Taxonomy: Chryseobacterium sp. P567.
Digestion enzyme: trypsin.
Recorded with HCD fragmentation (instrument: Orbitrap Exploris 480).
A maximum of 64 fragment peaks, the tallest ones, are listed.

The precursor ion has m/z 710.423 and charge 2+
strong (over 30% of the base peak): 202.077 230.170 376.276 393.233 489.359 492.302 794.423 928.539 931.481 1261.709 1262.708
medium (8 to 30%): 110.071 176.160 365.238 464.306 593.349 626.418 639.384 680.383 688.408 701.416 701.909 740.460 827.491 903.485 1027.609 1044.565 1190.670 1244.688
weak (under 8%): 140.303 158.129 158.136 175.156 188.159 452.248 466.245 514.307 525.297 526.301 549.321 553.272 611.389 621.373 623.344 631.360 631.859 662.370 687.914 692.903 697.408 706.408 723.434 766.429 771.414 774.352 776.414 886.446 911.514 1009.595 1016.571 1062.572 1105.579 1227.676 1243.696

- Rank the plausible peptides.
  [+229.1629]-YVTSNHLK[+229.1629]
Posterior probability: 99%

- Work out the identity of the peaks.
  y1 = 376.276, y2 = 489.359, y3 = 626.418, y4 = 740.460, y5 = 827.491, y6 = 928.539, y7 = 1027.609, y7^2 = 514.307, b1 = 393.233, b2 = 492.302, b3 = 593.349, b4 = 680.383, b5 = 794.423, b6 = 931.481, b6^2 = 466.245, b7 = 1044.565, y4-NH3 = 723.434, y6-NH3 = 911.514, y7-H2O = 1009.595, b4-H2O = 662.370, b5-H2O = 776.414, a1 = 365.238, a2 = 464.306, a5 = 766.429, a6 = 903.485, a7 = 1016.571, p-H2O^2 = 701.416, p-NH3^2 = 701.909, imm H = 110.071, intact tag = 230.170